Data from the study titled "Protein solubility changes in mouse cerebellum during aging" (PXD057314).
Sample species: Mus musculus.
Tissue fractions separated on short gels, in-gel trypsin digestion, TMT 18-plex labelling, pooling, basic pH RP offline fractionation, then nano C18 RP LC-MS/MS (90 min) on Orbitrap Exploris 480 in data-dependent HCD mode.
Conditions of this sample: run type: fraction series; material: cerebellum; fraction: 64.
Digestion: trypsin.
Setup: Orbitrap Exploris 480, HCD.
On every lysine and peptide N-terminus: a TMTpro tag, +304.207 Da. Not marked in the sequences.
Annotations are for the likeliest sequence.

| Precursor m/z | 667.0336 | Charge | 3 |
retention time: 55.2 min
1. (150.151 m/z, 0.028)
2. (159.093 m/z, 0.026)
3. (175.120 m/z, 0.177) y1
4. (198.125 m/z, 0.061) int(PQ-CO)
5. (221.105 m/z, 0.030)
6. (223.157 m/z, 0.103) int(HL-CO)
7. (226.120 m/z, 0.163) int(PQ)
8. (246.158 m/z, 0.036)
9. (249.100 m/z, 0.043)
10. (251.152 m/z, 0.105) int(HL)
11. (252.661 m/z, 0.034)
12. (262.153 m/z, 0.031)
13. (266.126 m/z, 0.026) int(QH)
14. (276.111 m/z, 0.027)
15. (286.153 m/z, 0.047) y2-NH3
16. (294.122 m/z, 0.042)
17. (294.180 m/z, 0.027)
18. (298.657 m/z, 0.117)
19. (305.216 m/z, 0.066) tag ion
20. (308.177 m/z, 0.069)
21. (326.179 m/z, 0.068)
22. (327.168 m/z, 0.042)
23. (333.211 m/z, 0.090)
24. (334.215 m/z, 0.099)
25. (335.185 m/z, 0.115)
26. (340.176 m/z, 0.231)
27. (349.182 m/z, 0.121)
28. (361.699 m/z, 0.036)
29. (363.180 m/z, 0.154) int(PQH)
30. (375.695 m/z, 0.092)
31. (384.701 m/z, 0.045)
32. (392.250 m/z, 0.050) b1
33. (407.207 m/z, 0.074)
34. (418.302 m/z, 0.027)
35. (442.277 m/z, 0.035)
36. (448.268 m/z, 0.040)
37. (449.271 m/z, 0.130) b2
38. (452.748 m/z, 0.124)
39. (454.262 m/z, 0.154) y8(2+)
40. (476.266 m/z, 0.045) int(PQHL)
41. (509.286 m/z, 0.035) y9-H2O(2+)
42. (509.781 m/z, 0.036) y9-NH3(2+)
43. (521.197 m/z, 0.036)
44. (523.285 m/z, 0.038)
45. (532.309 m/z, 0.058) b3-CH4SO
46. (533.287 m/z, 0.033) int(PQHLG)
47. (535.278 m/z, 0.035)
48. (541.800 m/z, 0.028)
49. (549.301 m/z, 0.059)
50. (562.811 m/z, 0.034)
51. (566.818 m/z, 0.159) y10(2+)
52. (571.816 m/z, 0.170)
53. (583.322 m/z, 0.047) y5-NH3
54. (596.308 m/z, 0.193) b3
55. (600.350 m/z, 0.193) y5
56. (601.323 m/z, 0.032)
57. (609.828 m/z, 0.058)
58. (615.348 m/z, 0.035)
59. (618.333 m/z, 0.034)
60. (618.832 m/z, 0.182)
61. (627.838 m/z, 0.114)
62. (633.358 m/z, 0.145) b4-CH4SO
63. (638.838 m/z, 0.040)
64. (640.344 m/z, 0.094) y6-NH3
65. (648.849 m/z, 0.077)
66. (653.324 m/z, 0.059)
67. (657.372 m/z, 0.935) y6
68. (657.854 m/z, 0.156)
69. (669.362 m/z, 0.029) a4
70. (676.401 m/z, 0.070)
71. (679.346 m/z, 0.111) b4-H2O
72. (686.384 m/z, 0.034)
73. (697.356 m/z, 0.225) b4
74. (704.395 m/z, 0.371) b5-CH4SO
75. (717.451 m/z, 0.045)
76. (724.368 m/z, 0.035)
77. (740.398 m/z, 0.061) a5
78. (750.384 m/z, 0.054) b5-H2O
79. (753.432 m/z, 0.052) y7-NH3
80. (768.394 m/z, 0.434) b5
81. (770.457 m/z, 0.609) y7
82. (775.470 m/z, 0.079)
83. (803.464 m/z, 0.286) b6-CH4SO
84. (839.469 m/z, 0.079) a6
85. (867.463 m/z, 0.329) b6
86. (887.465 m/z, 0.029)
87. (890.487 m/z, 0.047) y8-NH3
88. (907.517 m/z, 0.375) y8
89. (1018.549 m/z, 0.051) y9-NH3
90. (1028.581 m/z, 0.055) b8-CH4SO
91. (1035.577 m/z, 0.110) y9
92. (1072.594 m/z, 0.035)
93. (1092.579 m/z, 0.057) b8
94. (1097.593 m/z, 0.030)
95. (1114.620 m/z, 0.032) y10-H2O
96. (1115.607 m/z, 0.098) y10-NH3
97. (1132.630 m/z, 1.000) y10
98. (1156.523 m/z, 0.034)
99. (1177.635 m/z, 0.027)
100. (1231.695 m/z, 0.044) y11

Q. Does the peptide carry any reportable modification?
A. Yes, oxidation on M3.

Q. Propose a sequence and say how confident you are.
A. SGM[Oxidation]TAVPQHLGPSLQR
Match probability: 99%

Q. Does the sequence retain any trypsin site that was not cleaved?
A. Missed cleavages: none.